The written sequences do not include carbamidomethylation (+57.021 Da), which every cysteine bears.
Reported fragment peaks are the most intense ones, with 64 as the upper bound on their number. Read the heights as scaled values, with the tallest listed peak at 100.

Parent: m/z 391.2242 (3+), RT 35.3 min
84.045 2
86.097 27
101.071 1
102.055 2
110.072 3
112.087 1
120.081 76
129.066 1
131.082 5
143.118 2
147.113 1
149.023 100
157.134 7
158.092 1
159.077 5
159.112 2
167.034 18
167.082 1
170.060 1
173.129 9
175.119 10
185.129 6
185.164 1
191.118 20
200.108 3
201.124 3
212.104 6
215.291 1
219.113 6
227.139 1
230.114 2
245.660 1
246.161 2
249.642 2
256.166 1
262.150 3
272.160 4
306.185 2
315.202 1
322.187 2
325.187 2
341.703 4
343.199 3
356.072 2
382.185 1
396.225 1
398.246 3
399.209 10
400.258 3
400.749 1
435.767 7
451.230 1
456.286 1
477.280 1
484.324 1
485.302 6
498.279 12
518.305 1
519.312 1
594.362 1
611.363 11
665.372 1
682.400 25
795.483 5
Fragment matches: [(120.08, "F immonium"), (86.10, "L/I immonium"), (682.40, "y6"), (191.12, "a2"), (498.28, "y4"), (611.36, "y5"), (175.12, "y1"), (399.21, "y3"), (157.13, "AI-28 internal"), (212.10, "ASA-18 internal"), (219.11, "b2"), (185.13, "AI internal"), (159.08, "AS internal"), (795.48, "y7"), (131.08, "AS-28 internal"), (341.70, "y6^2"), (272.16, "SAI internal"), (262.15, "y2"), (343.20, "ASAI internal"), (398.25, "y7^2"), (200.11, "y3^2"), (110.07, "H immonium"), (230.11, "ASA internal"), (306.19, "y5^2"), (249.64, "y4^2"), (382.19, "y3-17"), (665.37, "y6-17"), (112.09, "R-17 immonium"), (158.09, "y1-17"), (256.17, "AIA internal"), (477.28, "y9^2")]
First choice: FASAIALVHSR
Posterior probability: 99%
Also possible: none
Modified residues: none
Precursor error: -0.1 ppm
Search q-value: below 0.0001
Source protein: Glutamate synthase, large subunit (gltB, Q0RFY3)
Position in protein: 234-244
Order taken from the database: F1-A2, S3-A4

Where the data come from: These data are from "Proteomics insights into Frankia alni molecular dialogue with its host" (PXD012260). Organism(s): Frankia alni ACN14a. Sample details: strain: ACN14a. Proteins were subjected to digestion with trypsin. These spectra were measured on Q Exactive.